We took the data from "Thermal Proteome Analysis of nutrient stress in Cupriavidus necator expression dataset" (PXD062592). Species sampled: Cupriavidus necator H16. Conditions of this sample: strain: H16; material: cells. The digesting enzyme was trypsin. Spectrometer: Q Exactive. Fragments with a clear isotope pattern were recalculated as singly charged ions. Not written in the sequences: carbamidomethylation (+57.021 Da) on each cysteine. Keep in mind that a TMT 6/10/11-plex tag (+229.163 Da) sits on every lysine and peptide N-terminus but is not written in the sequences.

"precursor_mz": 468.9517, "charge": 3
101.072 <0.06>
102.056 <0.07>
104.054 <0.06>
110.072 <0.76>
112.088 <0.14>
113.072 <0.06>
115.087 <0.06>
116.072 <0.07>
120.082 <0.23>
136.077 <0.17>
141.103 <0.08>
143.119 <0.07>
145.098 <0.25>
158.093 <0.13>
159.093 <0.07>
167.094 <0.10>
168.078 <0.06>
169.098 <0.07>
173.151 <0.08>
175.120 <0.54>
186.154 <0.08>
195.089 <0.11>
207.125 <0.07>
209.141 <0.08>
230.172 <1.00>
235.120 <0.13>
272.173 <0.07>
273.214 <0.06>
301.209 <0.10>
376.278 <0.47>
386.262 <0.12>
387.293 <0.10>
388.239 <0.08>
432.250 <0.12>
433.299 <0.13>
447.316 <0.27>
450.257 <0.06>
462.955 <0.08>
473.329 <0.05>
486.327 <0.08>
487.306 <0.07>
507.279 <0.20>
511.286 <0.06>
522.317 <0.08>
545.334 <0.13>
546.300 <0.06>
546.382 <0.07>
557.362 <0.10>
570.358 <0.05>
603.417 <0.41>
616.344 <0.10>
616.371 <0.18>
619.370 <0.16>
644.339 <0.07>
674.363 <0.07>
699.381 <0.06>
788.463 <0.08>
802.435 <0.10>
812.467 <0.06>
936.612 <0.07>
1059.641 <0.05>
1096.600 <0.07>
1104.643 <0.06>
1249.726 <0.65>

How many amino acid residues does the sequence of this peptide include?
9 residues long.

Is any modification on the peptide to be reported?
No, nothing to report.

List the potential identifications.
AMLAADAKR 99%

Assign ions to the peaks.
104.05 (M immonium); 112.09 (R-NH3 immonium); 158.09 (y1-NH3); 175.12 (y1); 230.17 (intact tag); 273.21 (a1); 301.21 (b1); 432.25 (b2); 462.96 (prec-H2O 3+); 487.31 (y7 2+); 545.33 (b3); 603.42 (y3); 616.37 (b4); 802.44 (b6); 1104.64 (y8)

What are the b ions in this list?
b1, b2, b3, b4 and b6.

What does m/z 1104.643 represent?
You are looking at y8 at m/z 1104.643, which corresponds to the last 8 residues (MLAADAKR), charge 1+.

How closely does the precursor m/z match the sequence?
Calc. m/z 468.9514, error +0.6 ppm.

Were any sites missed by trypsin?
n = 1; after K8.